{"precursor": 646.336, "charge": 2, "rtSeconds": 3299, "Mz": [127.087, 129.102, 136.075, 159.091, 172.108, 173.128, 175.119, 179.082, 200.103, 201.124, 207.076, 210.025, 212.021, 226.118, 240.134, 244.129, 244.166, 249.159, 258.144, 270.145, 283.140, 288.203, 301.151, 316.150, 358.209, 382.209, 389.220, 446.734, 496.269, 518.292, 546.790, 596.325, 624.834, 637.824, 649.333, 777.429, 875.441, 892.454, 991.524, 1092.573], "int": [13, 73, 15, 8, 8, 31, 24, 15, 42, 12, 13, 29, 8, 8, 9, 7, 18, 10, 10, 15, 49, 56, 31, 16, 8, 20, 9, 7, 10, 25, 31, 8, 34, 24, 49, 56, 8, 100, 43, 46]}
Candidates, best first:
1. [Carbamyl]-GVTVDKMTELR (confidence 0.90)
Molecular formula: C53H94N16O19S
Calculated mass: 1290.6602 Da
Cleavages seen: 9 of 10
Observed mass: 1290.657 Da
Residues the ladder does not order: T8-E9
Assigned peaks:
- a2, 172.108
- int VT-CO, 173.128
- y1, 175.119
- b2, 200.103
- int VT, 201.124
- int DK, 244.129
- b3-H2O, 283.140
- y2, 288.203
- b3, 301.151
- int TVD, 316.150
- b4-H2O, 382.209
- y6++, 389.220
- y7++, 446.734
- y8++, 496.269
- y4, 518.292
- y9++, 546.790
- y10++, 596.325
- prec-NH3++, 637.824
- y5, 649.333
- y6, 777.429
- y7, 892.454
- y8, 991.524
- y9, 1092.573

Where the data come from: Cleaved with trypsin. Data were collected on Q Exactive Plus.